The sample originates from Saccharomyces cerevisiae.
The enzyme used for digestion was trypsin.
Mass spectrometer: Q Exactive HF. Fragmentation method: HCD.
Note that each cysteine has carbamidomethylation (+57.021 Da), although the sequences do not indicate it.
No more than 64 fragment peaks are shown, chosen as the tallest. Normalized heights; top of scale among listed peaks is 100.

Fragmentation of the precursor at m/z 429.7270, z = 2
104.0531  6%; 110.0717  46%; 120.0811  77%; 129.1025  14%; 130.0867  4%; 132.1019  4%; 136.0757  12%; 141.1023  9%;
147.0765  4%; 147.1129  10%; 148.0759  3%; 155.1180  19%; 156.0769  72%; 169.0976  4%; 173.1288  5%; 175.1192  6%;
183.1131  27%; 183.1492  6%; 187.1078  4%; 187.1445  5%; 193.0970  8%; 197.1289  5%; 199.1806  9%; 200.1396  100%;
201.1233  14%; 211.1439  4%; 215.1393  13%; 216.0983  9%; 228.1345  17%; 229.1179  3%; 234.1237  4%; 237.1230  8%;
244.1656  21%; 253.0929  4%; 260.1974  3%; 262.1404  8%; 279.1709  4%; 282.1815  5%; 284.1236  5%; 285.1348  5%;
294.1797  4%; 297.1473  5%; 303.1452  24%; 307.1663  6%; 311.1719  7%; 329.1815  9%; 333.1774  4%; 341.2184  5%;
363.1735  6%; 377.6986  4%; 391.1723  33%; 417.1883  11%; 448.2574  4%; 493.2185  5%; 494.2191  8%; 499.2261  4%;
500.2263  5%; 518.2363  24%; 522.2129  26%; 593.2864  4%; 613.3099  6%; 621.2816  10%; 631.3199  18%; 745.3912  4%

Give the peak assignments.
y1 (156.0769) | y2 (303.1452) | y3 (417.1883) | y4 (518.2363) | y5 (631.3199) | b2 (228.1345) | b3 (341.2184) | y2-18 (285.1348) | y4-18 (500.2263) | y5-18 (613.3099) | a2 (200.1396) | int(LT-28) (187.1445) | int(LT-18) (197.1289) | int(LT) (215.1393) | int(TN) (216.0983) | int(LTN-18) (311.1719) | int(LTN) (329.1815) | imm H (110.0717) | imm F (120.0811)

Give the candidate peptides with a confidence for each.
NLLTNFH
Match probability: 0.98

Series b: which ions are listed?
b2 and b3.

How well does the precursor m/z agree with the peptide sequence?
m/z calculated: 429.7271. Resulting error: -0.1 ppm.